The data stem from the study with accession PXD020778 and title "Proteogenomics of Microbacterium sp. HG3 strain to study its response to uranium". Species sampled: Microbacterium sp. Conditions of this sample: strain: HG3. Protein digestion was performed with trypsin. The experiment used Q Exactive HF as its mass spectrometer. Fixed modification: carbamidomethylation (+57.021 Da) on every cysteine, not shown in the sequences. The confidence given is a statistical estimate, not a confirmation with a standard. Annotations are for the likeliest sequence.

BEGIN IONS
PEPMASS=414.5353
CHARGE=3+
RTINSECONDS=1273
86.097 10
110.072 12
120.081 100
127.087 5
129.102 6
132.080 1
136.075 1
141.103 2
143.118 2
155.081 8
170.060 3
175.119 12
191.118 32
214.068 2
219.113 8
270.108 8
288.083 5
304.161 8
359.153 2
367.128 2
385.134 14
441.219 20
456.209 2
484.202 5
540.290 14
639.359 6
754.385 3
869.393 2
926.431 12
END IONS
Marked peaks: 175.119 [y1]; 304.161 [y2]; 441.219 [y3]; 540.290 [y4]; 639.359 [y5]; 754.385 [y6]; 926.431 [y8]; 219.113 [b2]; 191.118 [a2]; 127.087 [int. PG-CO]; 155.081 [int. PG]; 270.108 [int. PGD]; 288.083 [int. GDD]; 385.134 [int. PGDD]; 484.202 [int. PGDDV]; 110.072 [H immonium]; 120.081 [F immonium]
Best match: FAPGDDVVHER 0.99
Monoisotopic mass: 1240.5836 Da; Error: +0.3 ppm; Bond coverage: 8 of 10; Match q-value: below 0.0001; Residues the ladder does not order: F1-A2, G4-D5